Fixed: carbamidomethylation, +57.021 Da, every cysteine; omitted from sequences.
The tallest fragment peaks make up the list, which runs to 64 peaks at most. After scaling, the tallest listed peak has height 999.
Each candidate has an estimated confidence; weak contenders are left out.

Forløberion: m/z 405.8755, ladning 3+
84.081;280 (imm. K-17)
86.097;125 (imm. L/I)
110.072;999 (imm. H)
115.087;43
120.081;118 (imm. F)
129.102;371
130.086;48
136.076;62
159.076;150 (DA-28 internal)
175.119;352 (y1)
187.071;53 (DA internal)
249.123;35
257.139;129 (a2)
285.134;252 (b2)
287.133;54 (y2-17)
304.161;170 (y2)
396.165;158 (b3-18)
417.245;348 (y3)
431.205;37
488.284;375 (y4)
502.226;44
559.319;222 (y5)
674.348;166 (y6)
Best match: HFEKDAALER (confidence 99%)
Modifications: none
Calculated monoisotopic mass: 1214.6044 Da
Matched intensity: 86%
Bonds covered: 7 of 9
Stretches of unproven order: H1-F2, E3-K4

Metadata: Sample origin: Microbacterium sp. Conditions of this sample: strain: Viu2A. Enzyme used for proteolysis: trypsin. Spectra from Q Exactive HF.